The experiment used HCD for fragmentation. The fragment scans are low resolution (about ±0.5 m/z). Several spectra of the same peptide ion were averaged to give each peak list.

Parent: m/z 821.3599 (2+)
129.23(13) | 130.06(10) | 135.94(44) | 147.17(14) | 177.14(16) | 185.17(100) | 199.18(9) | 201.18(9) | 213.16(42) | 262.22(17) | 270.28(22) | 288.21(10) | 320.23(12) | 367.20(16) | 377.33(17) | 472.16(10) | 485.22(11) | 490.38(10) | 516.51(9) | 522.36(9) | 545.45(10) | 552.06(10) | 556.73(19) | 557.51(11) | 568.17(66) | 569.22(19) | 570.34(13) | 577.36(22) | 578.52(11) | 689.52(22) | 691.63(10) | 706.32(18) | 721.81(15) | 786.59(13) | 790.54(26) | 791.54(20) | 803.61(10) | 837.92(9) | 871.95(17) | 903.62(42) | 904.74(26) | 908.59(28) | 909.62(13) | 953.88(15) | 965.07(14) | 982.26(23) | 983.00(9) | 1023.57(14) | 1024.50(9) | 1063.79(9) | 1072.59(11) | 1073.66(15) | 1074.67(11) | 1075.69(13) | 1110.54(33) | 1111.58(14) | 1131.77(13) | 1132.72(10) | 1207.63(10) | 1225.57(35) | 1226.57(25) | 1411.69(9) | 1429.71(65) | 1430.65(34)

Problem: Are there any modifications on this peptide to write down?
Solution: The answer is no.

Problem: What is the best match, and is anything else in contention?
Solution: IVGFDSDSDESLDDK (high)

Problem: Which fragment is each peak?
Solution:
* 129.23 = y1-H2O
* 147.17 = y1
* 185.17 = a2
* 213.16 = b2
* 262.22 = y2
* 270.28 = b3
* 377.33 = y3
* 490.38 = y4
* 577.36 = y5
* 706.32 = y6
* 1023.57 = y9
* 1024.50 = y9+i
* 1110.54 = y10
* 1111.58 = y10+i
* 1225.57 = y11
* 1226.57 = y11+i
* 1429.71 = y13
* 1430.65 = y13+i